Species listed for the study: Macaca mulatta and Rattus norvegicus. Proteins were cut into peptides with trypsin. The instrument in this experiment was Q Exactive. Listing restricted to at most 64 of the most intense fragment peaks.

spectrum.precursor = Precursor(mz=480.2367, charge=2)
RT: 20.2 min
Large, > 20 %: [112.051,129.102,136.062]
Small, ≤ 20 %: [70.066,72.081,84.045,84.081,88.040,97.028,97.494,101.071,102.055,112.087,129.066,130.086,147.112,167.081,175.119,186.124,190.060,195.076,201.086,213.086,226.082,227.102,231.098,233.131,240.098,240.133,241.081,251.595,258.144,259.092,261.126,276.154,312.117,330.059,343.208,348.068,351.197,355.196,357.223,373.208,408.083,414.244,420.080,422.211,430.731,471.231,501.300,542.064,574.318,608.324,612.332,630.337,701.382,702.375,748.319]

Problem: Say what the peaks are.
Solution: y1 +K = 147.112; y2 +E = 276.154; y3 +P = 373.208; y4 +K = 501.300; y5 +E = 630.337; y6 +A = 701.382; y6^2 = 351.197; b2 +EE = 259.092; y1-H2O = 129.102; y1-NH3 = 130.086; y2-H2O = 258.144; y3-H2O = 355.196; y5-H2O = 612.332; b2-H2O = 241.081; b3-H2O = 312.117; a1 = 102.055; a2 = 231.098; precursor-H2O^2 = 471.231; imm. P = 70.066; imm. E-H2O = 84.045; imm. K-NH3 = 84.081

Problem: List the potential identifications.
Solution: EEAEKPEK
Estimated probability: 0.99
Other candidates: none